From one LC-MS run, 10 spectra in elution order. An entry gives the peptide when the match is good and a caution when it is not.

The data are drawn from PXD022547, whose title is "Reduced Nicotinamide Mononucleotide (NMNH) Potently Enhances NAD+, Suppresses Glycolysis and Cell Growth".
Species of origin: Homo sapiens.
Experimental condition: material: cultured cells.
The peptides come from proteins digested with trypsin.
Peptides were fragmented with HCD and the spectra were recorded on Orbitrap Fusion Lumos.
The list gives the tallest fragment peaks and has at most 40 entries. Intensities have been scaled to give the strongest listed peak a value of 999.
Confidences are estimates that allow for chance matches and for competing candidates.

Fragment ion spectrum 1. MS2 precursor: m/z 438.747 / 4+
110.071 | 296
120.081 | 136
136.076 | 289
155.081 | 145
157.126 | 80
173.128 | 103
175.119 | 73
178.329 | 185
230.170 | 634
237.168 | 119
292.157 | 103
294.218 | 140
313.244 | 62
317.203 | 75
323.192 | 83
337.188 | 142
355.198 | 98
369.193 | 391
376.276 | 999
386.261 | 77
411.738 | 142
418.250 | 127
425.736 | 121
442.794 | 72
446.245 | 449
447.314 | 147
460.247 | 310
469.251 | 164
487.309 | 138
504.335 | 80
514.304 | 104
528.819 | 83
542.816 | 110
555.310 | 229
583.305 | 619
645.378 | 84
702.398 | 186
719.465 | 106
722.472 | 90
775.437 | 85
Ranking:
1. (tmt)-SEHPGLSIGD(-h2o)TAK(tmt) (confidence 65%)
2. (tmt)-SEHPGLSIGDT(-h2o)AK(tmt) (confidence 25%)
These differ only in where the modification sits.
Protein match: High mobility group protein B2 (HMGB2, P26583)
Annotation (first sequence):
y1	376.276
y2	447.314
y4	645.378
y4^2+	323.192
y5	702.398
b1	317.203
b2	446.245
b3	583.305
b3^2+	292.157
b5^2+	369.193
b6^2+	425.736
b7^2+	469.251
b7-H2O^2+	460.247
a2	418.250
a3	555.310
internal PG	155.081
internal PGLS	355.198
imm(H)	110.071
intact tag	230.170

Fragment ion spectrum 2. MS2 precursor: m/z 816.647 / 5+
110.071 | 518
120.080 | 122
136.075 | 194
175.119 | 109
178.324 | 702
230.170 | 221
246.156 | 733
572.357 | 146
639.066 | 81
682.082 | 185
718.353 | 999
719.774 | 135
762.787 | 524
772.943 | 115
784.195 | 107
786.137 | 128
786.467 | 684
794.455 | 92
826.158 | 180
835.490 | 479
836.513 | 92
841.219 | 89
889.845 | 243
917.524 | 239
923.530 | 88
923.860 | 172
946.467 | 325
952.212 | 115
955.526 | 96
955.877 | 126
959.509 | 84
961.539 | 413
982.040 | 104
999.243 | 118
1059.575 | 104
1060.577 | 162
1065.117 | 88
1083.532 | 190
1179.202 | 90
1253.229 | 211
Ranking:
1. (tmt)-VITFHK(tmt)K(tmt)EPFELEAFYTNLHEVPYPDAR as its M+1 isotope (confidence 98%)
Protein match: Heat shock 70 kDa protein 4L (HSPA4L, O95757)
Annotation:
y1	175.119
y2	246.156
y6	718.353
y8	946.467
y9	1083.532
b10^3+	639.066
b11^3+	682.082
b12^3+	719.774
b13^3+	762.787
b14^2+	1179.202
b14^3+	786.467
b15^3+	835.490
b16^3+	889.845
b17^3+	923.530
b18^3+	961.539
b19^3+	999.243
imm(H)	110.071
imm(F)	120.080
imm(Y)	136.075
intact tag	230.170
b17^3+ iso1	923.860

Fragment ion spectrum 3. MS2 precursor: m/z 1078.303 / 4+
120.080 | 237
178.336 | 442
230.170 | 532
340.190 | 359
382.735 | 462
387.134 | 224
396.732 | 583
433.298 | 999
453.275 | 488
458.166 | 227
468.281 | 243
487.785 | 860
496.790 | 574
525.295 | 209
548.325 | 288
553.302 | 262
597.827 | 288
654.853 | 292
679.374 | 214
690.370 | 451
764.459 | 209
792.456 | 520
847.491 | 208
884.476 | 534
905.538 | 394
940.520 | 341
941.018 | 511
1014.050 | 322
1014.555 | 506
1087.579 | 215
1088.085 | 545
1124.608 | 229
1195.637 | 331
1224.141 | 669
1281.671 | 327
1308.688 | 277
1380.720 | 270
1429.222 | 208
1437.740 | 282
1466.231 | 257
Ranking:
1. (tmt)-HTGPGILSMANAGPNTN(deam)GSQFFIC(cam)TAK(tmt)TEWLDGK(tmt) as its M+1 isotope (confidence 70%)
2. (tmt)-HTGPGILSMANAGPN(deam)TNGSQFFIC(cam)TAK(tmt)TEWLDGK(tmt) as its M+1 isotope (confidence 10%)
3. (tmt)-HTGPGILSMANAGPNTNGSQ(deam)FFIC(cam)TAK(tmt)TEWLDGK(tmt) as its M+1 isotope (confidence 10%)
Protein match: Peptidyl-prolyl cis-trans isomerase A (PPIA, P62937)
Annotation (first sequence):
y2	433.298
y3	548.325
y5	847.491
y12^2+	940.520
y13^2+	1014.050
y14^2+	1087.579
b2	468.281
b3	525.295
b5	679.374
b5^2+	340.190
b6	792.456
b6^2+	396.732
b7	905.538
b7^2+	453.275
b8^2+	496.790
b10^2+	597.827
b11	1308.688
b11^2+	654.853
b12^2+	690.370
b8-H2O^2+	487.785
b9-H2O^2+	553.302
a6	764.459
imm(F)	120.080
intact tag	230.170
y12^2+ iso1	941.018
y13^2+ iso1	1014.555
y14^2+ iso1	1088.085

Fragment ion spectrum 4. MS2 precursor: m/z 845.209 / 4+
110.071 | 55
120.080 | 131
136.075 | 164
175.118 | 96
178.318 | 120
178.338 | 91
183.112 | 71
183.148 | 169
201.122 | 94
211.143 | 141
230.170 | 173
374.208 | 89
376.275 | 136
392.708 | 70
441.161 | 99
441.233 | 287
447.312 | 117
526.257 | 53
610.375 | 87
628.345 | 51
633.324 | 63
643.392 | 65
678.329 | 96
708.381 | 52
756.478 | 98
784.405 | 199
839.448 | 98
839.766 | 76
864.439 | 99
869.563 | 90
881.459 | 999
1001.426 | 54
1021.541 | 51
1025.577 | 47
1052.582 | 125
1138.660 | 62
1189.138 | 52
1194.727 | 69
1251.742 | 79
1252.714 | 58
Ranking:
1. EVDDLGPEVGDIK(tmt)IIPLYSTLPPQQQQR (confidence 60%)
2. something unlisted (confidence 40%)
Annotation:
y1	175.118
y6	784.405
y6^2+	392.708
y7	881.459
y7^2+	441.233
y7-NH3	864.439
b4-H2O	441.161
a2	201.122
internal IP-CO	183.148
internal IP	211.143
internal PLY	374.208
imm(Y)	136.075
intact tag	230.170

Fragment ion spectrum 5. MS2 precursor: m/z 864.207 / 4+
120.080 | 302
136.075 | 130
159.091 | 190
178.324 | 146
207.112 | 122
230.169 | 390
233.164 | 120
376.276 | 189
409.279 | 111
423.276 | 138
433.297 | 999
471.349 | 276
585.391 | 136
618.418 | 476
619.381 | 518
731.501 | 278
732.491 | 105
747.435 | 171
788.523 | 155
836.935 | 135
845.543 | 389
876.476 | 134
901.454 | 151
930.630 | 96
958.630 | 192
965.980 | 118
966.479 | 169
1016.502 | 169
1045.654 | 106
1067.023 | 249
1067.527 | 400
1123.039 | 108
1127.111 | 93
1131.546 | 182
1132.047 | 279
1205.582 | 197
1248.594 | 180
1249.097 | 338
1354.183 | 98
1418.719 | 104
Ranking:
1. K(tmt)LFIGGLSFETTEESLRNYYEQWGK(tmt) (confidence 99%)
Protein match: Heterogeneous nuclear ribonucleoproteins A2/B1 (HNRNPA2B1, P22626)
Annotation:
y1	376.276
y2	433.297
y3	619.381
y4	747.435
y5	876.476
y11^2+	836.935
y12^2+	901.454
y13^2+	965.980
y14^2+	1016.502
y15^2+	1067.023
y16^2+	1131.546
y18^2+	1248.594
b2	471.349
b3	618.418
b4	731.501
b5	788.523
b6	845.543
b6^2+	423.276
b7	958.630
b8	1045.654
b21^2+	1354.183
y16-NH3^2+	1123.039
a7	930.630
imm(F)	120.080
imm(Y)	136.075
imm(W)	159.091
intact tag	230.169
y13^2+ iso1	966.479
y15^2+ iso1	1067.527
y16^2+ iso1	1132.047
y18^2+ iso1	1249.097

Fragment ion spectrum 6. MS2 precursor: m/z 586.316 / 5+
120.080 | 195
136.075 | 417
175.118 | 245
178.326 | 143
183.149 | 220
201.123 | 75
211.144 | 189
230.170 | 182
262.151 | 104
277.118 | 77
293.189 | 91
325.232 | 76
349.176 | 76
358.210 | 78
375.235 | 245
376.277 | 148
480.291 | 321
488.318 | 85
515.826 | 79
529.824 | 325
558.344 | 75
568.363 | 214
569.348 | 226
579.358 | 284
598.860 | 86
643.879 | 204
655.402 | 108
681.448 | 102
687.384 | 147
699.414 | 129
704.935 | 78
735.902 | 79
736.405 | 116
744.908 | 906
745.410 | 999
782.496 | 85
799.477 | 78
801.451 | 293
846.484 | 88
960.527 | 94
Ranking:
1. (tmt)-K(tmt)GWEVVESDLYAMNFNPIISR as its M+1 isotope (confidence 99%)
Protein match: NAD(P)H dehydrogenase [quinone] 1 (NQO1, P15559)
Annotation:
y1	175.118
y2	262.151
y3	375.235
y4	488.318
y5^2+	293.189
y6	699.414
y7	846.484
y8	960.527
b4^2+	480.291
b5^2+	529.824
b6^2+	579.358
b7^2+	643.879
b9^2+	744.908
b10^2+	801.451
y3-NH3	358.210
b9-H2O^2+	735.902
internal PI-CO	183.149
internal IS	201.123
internal PI	211.144
imm(F)	120.080
imm(Y)	136.075
intact tag	230.170
b9-H2O^2+ iso1	736.405
b9^2+ iso1	745.410

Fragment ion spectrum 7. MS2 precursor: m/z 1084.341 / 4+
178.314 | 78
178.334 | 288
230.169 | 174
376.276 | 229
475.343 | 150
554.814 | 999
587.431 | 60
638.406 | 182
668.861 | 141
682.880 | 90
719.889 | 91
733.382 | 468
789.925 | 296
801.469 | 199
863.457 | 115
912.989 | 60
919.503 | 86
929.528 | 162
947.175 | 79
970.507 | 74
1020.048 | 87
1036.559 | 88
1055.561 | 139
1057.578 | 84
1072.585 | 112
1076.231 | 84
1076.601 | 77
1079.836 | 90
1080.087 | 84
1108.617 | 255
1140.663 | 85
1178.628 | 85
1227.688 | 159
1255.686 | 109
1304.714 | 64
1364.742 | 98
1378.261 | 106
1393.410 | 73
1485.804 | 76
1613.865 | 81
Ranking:
1. (tmt)-K(tmt)FMQDPMEIFVDDETK(tmt)LTLHGLQQYYVK(tmt) as its M+1 isotope (confidence 99%)
Protein match: Spliceosome RNA helicase DDX39B (DDX39B, Q13838)
Annotation:
y1	376.276
y2	475.343
y3	638.406
y4	801.469
y5	929.528
y6	1057.578
y8	1227.688
y9	1364.742
y9^2+	682.880
y18^2+	1304.714
b1	587.431
b5	1108.617
b5^2+	554.814
b7^2+	668.861
b8^2+	733.382
b9^2+	789.925
b10^2+	863.457
b11^2+	912.989
b12^2+	970.507
prec-NH3^4+	1079.836
intact tag	230.169
prec-NH3^4+ iso1	1080.087

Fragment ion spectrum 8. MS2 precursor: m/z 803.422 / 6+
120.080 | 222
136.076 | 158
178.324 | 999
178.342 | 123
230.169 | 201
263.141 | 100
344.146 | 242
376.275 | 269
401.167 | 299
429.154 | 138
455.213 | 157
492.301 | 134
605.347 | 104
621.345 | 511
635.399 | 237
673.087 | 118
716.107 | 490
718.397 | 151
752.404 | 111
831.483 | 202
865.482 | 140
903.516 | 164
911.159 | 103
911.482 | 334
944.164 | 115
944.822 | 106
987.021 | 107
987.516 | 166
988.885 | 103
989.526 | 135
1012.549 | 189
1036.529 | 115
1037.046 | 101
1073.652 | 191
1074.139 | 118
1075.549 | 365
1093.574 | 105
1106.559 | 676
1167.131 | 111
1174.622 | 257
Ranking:
1. (tmt)-YVEPIEDVPC(cam)GNIVGLVGVDQFLVK(tmt)TGTITTFEHAHNMR as its M+1 isotope (confidence 45%)
2. (tmt)-YVEPIEDVPC(cam)GNIVGLVGVDQFLVK(tmt)TGTITTFEHAHN(deam)MR (confidence 30%)
3. (tmt)-YVEPIEDVPC(cam)GN(deam)IVGLVGVDQFLVK(tmt)TGTITTFEHAHNMR (confidence 10%)
4. something unlisted (confidence 15%)
Deamidation and a 13C precursor both add about 1 Da.
Protein match: Elongation factor 2 (EEF2, P13639)
Annotation (first sequence):
y15^2+	987.021
y22^3+	911.159
y23^3+	944.164
b2	492.301
b3	621.345
b4	718.397
b5	831.483
b7	1075.549
b8	1174.622
internal EDV	344.146
internal PC(cam)GN	429.154
internal PIED	455.213
imm(F)	120.080
imm(Y)	136.076
intact tag	230.169
y15^2+ iso1	987.516

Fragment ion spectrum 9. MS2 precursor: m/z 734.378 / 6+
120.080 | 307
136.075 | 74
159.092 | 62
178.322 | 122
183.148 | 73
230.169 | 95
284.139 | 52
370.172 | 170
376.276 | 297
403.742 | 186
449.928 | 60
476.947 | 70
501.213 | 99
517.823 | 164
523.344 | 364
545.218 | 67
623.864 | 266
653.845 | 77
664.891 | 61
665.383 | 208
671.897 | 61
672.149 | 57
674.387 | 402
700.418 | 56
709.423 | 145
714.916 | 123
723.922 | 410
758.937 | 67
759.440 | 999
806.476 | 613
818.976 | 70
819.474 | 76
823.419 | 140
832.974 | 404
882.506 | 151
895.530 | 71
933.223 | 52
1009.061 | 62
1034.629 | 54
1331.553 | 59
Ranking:
1. (tmt)-K(tmt)IGYNPDTVAFVPISGWN(deam)GDNM(ox)LEPSANMPWFK(tmt) as its M+1 isotope (confidence 75%)
2. (tmt)-K(tmt)IGYNPDTVAFVPISGWNGDN(deam)M(ox)LEPSANMPWFK(tmt) as its M+1 isotope (confidence 15%)
Annotation (first sequence):
y1	376.276
y2	523.344
y3	709.423
y4	806.476
y4^2+	403.742
y9^2+	653.845
b5^2+	517.823
b7^2+	623.864
b8^2+	674.387
b9^2+	723.922
b10^2+	759.440
b11^2+	832.974
b12^2+	882.506
b8-H2O^2+	665.383
b9-H2O^2+	714.916
internal PW	284.139
internal PSAN	370.172
internal PSANM	501.213
imm(F)	120.080
imm(Y)	136.075
imm(W)	159.092
intact tag	230.169

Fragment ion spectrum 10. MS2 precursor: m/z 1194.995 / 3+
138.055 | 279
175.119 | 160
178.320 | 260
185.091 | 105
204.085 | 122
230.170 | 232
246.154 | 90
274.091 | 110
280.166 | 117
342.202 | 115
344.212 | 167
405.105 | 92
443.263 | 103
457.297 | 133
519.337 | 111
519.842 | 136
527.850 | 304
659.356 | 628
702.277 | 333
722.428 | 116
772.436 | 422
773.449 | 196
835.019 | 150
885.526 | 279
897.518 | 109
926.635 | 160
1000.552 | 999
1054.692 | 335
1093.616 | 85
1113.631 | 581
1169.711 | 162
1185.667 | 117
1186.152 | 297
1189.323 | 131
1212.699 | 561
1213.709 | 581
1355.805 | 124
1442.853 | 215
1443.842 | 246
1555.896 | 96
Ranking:
1. (tmt)-NLSDLIDLVPSLC(cam)EDLLSSVDQPLK(tmt)IAR as its M+1 isotope (confidence 99%)
Protein match: F-actin-capping protein subunit beta (CAPZB, P47756)
Annotation:
y1	175.119
y2	246.154
y6	926.635
y7	1054.692
y7^2+	527.850
y8	1169.711
y10	1355.805
y11	1442.853
y13^2+	835.019
y17^2+	1093.616
y19^2+	1185.667
b1	344.212
b2	457.297
b4	659.356
b5	772.436
b6	885.526
b7	1000.552
b8	1113.631
b9	1212.699
y7-NH3^2+	519.337
internal PS	185.091
internal DLI	342.202
internal C(cam)ED	405.105
internal PSLC(cam)ED	702.277
intact tag	230.170
y7-NH3^2+ iso1	519.842
b9 iso1	1213.709